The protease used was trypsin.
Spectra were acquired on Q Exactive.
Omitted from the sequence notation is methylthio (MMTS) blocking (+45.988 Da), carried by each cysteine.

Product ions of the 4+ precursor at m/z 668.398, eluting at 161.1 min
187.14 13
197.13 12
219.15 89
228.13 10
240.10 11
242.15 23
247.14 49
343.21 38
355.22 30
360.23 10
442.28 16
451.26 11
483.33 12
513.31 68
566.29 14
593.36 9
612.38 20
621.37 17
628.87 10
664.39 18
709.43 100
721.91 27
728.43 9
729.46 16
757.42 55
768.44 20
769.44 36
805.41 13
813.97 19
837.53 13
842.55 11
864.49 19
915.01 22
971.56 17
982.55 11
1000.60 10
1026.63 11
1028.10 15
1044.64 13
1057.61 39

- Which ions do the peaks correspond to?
  y3 at 343.21; y4 at 442.28; y5 at 513.31; y6 at 612.38; y7 at 709.43; y7^2 at 355.22; y8 at 837.53; y9 at 1000.60; y10 at 1057.61; y11^2 at 593.36; y12^2 at 628.87; y13^2 at 664.39; y14^2 at 721.91; y15^2 at 757.42; y16^2 at 813.97; y17^2 at 864.49; y18^2 at 915.01; y19^2 at 971.56; y20^2 at 1028.10; y21^3 at 728.43; b2 at 247.14; b3 at 360.23; b6 at 729.46; b7 at 842.55; b9 at 1044.64; b9-18 at 1026.63; a2 at 219.15; internal-PV at 197.13; internal-LQ at 242.15; internal-LQKL at 483.33

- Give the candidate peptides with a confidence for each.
  FVLQKLLTTIADAAKGYKPVAVPAR 0.99

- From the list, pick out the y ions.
  y3, y4, y5, y6, y7, y8, y9, y10, y11, y12, y13, y14, y15, y16, y17, y18, y19, y20 and y21.

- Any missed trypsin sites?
  It contains 2, located after K5 and K15.